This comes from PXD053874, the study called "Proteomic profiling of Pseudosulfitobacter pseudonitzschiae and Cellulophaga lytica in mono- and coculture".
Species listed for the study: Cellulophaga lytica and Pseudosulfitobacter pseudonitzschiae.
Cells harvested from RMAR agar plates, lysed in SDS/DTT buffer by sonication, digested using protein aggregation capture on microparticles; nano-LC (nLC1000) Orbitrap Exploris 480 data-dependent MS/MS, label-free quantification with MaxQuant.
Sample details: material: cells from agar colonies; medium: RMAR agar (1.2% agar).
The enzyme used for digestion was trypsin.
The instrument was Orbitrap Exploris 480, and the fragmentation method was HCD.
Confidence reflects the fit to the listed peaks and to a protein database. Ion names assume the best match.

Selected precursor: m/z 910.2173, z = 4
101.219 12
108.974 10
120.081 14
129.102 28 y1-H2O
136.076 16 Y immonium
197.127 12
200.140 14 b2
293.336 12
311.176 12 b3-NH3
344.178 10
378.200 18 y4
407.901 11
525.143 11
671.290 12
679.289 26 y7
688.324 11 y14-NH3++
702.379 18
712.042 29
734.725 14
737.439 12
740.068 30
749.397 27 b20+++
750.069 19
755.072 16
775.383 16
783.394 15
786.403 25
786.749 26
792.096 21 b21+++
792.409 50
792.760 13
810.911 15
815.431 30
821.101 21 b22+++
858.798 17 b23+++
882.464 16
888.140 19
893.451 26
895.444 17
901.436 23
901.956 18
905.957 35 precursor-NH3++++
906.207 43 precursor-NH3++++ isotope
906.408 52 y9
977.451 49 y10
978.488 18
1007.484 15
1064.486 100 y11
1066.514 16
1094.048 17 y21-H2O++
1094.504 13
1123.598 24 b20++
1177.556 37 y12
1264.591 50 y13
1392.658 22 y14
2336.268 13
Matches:
1. KAQDAITAMRPYSDKLTELLQSLSANLDADSGSK: very likely, 90%
Modified residues: none
Elemental formula: C154H257N43O56S
Precursor error: +2.6 ppm
Intensity explained: 51%
Source protein: ATP synthase gamma chain (atpG, F0RHV6)
Location: 42-75
Organism: Cellulophaga lytica
Neutral mass: 3636.840 Da
Residues whose order the peaks leave open: K1-A2, Q3-L20, N26-L27, D28-D30, S31-K34